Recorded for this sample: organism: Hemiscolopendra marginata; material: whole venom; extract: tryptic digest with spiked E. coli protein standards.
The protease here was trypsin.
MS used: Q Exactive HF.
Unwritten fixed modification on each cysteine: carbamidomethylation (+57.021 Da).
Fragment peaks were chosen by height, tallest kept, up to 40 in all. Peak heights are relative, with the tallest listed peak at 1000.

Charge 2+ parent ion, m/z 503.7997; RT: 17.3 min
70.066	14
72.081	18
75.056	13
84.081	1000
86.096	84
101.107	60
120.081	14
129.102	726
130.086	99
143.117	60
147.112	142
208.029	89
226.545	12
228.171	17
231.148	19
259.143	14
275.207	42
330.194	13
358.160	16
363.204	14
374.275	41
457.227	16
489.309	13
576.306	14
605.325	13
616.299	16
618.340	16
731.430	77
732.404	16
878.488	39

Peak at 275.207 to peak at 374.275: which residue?
With a residue mass of 99.068, valine (V) matches the gap of 99.068.

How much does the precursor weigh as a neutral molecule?
1005.585 Da, obtained as 2 × (m/z − 1.00728).

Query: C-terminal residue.
The residue is lysine (K).

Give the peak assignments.
y1 (147.112), y2 (275.207), y3 (374.275), y4 (489.309), y5 (618.340), y6 (731.430), y7 (878.488), b6 (732.404), y1-18 (129.102), y1-17 (130.086), b2-17 (259.143), b5-17 (616.299), a1 (101.107), int(LED) (358.160), int(LEDV) (457.227), imm V (72.081), imm K-17 (84.081), imm L/I (86.096), imm F (120.081)

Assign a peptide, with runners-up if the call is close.
KFLEDVKK
Assignment confidence: very high, 99%

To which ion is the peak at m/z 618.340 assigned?
What appears at m/z 618.340 is y5, namely the last 5 residues (EDVKK), charge 1+.

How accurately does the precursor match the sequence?
The expected m/z is 503.8002, making the error -1.0 ppm.

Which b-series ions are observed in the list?
b6.

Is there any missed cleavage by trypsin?
2 skipped, after K1 and K7.